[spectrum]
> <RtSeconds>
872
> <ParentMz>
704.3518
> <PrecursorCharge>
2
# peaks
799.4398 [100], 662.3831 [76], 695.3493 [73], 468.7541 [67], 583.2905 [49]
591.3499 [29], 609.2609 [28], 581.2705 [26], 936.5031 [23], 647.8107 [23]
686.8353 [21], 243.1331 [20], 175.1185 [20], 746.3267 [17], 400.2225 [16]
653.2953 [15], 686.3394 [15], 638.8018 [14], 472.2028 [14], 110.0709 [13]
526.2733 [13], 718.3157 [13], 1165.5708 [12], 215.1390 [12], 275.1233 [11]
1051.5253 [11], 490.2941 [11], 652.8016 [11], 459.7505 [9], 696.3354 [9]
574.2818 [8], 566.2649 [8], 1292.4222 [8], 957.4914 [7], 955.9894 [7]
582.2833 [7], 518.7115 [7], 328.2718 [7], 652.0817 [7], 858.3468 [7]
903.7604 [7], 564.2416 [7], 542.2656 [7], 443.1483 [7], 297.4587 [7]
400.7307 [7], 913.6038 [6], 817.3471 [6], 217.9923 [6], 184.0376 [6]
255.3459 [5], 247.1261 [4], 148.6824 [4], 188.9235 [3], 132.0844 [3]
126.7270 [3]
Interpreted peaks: imm H 110.0709, y1 175.1185, a2 215.1390, b2 243.1331, int(HH) 275.1233, y7++ 400.2225, y8-H2O++ 459.7505, y8++ 468.7541, b4 472.2028, y4 490.2941, y9++ 526.2733, y10-H2O++ 574.2818, a5 581.2705, y10++ 583.2905, y5 591.3499, b5 609.2609, y11-H2O++ 638.8018, y11++ 647.8107, y6 662.3831, precursor-H2O++ 695.3493, b6 746.3267, y7 799.4398, b7 817.3471, y8 936.5031, y9 1051.5253, y10 1165.5708
Proposed sequence: LENDHHATTLTR (0.99)
Modifications: none
Monoisotopic mass: 1406.6902 Da
Intensity explained: 75%
Bond coverage: 9 of 11

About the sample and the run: Conditions of this sample: run type: standard. Acquired with HCD fragmentation. The sample consists of synthetic peptides.